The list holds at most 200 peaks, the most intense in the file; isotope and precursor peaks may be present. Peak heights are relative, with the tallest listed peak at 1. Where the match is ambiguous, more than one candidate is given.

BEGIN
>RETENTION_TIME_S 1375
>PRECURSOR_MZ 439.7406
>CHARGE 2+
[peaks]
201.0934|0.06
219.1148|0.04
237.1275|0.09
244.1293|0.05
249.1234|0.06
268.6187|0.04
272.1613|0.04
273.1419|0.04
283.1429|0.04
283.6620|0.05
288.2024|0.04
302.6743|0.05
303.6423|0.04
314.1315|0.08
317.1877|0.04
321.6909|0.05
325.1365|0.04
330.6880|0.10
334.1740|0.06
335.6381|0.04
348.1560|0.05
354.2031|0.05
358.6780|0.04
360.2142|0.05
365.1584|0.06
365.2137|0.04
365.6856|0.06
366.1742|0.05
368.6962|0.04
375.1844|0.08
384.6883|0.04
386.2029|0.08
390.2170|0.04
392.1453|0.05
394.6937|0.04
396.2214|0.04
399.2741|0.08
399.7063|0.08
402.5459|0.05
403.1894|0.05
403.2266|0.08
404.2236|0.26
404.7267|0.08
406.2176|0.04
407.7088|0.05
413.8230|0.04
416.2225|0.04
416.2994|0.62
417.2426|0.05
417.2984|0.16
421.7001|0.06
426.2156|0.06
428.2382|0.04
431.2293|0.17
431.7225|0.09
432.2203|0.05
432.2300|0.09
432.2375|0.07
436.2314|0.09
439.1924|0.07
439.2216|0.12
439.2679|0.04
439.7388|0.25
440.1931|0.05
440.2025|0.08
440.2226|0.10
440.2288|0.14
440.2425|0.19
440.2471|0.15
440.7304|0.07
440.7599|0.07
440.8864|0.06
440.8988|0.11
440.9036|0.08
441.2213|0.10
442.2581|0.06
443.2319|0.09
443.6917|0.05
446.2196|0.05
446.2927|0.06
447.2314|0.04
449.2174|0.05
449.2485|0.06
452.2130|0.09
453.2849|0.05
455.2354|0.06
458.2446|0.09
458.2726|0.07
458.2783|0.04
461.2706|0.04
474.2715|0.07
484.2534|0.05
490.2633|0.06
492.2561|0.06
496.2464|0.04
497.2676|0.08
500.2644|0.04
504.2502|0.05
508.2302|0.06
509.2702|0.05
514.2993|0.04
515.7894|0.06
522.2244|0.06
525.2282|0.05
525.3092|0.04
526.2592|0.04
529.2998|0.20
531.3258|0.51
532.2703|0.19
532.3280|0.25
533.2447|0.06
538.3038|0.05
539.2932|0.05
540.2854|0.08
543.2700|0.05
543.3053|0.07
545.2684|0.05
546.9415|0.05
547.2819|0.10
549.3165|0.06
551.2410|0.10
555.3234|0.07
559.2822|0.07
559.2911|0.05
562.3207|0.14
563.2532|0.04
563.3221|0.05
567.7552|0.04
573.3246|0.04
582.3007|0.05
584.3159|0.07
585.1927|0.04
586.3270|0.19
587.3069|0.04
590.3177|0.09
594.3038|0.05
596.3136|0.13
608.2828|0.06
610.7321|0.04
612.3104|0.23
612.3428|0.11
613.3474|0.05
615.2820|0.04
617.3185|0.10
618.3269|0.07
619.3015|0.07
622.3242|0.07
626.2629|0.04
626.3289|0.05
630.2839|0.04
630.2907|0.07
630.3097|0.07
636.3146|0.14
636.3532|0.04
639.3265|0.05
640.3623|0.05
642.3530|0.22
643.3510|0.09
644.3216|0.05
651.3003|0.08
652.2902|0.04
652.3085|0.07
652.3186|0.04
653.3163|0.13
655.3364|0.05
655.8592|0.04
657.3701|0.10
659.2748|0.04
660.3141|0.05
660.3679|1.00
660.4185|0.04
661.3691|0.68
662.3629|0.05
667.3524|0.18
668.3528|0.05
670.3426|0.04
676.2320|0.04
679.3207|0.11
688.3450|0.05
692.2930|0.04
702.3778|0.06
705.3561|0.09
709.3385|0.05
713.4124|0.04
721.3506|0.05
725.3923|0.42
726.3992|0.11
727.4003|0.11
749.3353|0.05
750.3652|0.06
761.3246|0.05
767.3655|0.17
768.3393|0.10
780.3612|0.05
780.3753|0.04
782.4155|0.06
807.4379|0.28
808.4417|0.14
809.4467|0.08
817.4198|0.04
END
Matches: {"AFEDIRK": "75%"}
Observed mass: 877.467 Da
Interpreted peaks: 416.2994 y3 +IRK; 531.3258 y4 +D; 660.3679 y5 +E; 330.6880 y5++; 807.4379 y6 +F; 404.2236 y6++; 219.1148 b2 +AF; 348.1560 b3 +E; 399.2741 y3-NH3; 514.2993 y4-NH3; 642.3530 y5-H2O; 431.2293 precursor-NH3++; 439.7388 precursor++; 392.1453 internal FED; 404.7267 y6++ M+1; 532.3280 y4 M+1; 643.3510 y5-H2O M+1; 661.3691 y5 M+1; 808.4417 y6 M+1; 809.4467 y6 M+2

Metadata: Organism: Phocaeicola dorei CL02T00C15. Experimental condition: strain: CL02T00C15; medium: SAB+ broth. Protease: trypsin. Spectra from timsTOF Pro.